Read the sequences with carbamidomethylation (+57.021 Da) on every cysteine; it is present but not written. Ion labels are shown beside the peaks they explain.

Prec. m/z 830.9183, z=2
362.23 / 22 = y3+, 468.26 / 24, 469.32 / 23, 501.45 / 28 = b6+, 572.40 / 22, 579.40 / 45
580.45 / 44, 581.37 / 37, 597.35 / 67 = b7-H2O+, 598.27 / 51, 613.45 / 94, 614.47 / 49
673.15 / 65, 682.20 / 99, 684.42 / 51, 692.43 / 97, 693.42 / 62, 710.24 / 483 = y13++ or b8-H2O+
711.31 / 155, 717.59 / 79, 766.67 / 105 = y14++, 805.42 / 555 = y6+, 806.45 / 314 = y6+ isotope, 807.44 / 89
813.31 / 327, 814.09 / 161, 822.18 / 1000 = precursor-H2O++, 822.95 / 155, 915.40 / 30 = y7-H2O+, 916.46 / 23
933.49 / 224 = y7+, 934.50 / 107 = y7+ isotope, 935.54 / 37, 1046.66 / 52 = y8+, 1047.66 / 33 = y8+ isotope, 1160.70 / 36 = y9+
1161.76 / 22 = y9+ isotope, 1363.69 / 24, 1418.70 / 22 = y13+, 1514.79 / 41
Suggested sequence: ELGSGGNIKPW(diox)QSQK, probability 0.85
PTMs: dioxidation on W11
Chemical formula: C71H113N21O25
Theoretical neutral mass: 1659.8216 Da
Taxon: Homo sapiens
Measured neutral mass: 1659.822 Da

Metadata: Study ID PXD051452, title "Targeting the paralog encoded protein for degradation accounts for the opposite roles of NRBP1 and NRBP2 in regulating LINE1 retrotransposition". The sample originates from Homo sapiens. Cleavage enzyme: trypsin. MS2 resolution: low (0.5 m/z tolerance).